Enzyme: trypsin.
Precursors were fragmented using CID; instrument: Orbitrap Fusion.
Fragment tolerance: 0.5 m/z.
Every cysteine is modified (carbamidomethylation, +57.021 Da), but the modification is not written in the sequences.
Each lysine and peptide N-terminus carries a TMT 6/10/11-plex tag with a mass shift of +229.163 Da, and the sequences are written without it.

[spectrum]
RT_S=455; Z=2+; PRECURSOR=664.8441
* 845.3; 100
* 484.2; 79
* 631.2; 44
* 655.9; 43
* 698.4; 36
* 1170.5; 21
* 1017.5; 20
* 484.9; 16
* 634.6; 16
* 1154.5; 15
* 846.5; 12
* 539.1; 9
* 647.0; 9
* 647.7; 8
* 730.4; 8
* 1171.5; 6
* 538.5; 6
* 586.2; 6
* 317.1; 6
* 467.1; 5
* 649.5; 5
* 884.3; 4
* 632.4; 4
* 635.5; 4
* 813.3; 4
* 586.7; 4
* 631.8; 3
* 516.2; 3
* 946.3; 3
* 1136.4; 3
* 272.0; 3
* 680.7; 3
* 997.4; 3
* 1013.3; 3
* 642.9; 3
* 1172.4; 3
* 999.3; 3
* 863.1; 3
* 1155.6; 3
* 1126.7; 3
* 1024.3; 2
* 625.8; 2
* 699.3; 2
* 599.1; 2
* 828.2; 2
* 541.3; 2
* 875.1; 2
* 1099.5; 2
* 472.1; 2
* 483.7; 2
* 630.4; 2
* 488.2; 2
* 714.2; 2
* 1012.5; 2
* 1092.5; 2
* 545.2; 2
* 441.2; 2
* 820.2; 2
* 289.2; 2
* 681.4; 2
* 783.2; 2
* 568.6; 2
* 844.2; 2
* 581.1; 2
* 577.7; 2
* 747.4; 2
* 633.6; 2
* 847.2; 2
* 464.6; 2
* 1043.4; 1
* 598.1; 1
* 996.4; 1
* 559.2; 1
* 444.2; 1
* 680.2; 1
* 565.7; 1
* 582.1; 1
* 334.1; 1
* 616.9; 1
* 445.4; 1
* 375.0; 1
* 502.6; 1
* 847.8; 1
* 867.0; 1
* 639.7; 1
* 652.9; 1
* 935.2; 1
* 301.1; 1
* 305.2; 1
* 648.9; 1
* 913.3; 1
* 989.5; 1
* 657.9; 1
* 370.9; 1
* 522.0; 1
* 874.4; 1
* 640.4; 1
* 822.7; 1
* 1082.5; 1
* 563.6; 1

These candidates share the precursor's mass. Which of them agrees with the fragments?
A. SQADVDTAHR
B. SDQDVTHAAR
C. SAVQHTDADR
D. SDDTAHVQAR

A

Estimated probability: 99%
Identified fragments: 317.1 -> b_1, 467.1 -> y_4-NH3, 484.2 -> y_4, 488.2 -> a_3, 516.2 -> b_3, 599.1 -> y_5, 631.2 -> b_4, 655.9 -> prec-H2O++, 698.4 -> y_6, 699.3 -> y_6 M+1, 730.4 -> b_5, 813.3 -> y_7, 845.3 -> b_6, 846.5 -> b_6 M+1, 884.3 -> y_8, 946.3 -> b_7, 1017.5 -> b_8, 1136.4 -> b_9-H2O, 1154.5 -> b_9, 1155.6 -> b_9 M+1